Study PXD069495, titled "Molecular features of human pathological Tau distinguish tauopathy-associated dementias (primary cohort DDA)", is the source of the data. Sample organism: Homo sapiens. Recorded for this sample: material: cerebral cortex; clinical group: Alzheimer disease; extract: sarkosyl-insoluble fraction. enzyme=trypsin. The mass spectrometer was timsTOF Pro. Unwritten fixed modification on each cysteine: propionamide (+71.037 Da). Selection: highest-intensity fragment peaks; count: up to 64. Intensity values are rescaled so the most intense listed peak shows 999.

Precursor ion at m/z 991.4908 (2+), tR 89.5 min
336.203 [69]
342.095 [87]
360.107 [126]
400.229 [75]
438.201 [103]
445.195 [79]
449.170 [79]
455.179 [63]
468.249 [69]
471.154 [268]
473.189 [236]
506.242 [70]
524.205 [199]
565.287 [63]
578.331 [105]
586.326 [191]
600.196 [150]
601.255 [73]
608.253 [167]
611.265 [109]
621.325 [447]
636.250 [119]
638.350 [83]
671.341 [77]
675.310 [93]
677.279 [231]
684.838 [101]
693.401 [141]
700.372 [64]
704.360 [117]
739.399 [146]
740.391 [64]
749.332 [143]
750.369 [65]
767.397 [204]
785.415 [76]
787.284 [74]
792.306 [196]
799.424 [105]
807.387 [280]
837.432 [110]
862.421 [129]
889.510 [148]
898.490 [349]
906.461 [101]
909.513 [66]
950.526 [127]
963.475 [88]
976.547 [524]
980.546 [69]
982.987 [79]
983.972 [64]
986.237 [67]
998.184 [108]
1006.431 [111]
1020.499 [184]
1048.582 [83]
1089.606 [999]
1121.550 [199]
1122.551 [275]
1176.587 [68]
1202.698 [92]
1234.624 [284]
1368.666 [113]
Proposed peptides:
  FN[Deamidated]GEDIDTISPTLGFNIK [75%]
Ions assigned: 578.331 is y5; 889.510 is y8; 976.547 is y9; 767.397 is y14²⁺; 449.170 is b4; 677.279 is b6; 792.306 is b7; 1006.431 is b9; 982.987 is prec-NH3²⁺